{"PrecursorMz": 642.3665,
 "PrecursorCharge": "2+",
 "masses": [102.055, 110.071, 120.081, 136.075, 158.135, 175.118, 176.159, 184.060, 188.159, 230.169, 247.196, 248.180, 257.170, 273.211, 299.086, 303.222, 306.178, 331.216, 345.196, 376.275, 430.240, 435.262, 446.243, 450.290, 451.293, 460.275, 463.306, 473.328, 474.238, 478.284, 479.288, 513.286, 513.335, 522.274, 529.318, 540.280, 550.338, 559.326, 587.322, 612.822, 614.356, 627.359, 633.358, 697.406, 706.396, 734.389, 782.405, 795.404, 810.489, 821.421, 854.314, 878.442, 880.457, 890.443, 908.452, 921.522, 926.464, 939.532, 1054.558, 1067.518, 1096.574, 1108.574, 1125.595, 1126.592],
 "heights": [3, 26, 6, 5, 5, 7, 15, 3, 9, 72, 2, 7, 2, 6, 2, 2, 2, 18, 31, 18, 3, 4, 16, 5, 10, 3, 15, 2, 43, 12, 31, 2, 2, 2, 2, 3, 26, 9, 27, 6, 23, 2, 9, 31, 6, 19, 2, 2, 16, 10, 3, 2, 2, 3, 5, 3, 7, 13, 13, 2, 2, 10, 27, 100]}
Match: [TMT6plex]-DEIFSSK[TMT6plex]
Chance of being right: 0.99
Modified residues: a TMT 6/10/11-plex tag on the N-terminus and a TMT 6/10/11-plex tag on K7; Calculated mass: 1282.7175 Da; Precursor mass error: +0.8 ppm; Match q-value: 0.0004; Stretches of unproven order: none
Interpreted peaks: y1+ = 376.275; y2+ = 463.306; y3+ = 550.338; y4+ = 697.406; y5+ = 810.489; y6+ = 939.532; b1+ = 345.196; b2+ = 474.238; b3+ = 587.322; b4+ = 734.389; b5+ = 821.421; b6+ = 908.452; y6-H2O+ = 921.522; b6-H2O+ = 890.443; a2+ = 446.243; a3+ = 559.326; a4+ = 706.396; a6+ = 880.457; p-H2O++ = 633.358; imm(E) = 102.055; imm(F) = 120.081; whole tag = 230.169

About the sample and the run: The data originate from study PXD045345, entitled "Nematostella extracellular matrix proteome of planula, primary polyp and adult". The sample was prepared from Nematostella vectensis. Experimental condition: material: decellularized mesoglea (extracellular matrix). The digest was prepared with trypsin. What were the spectra measured on? Q Exactive.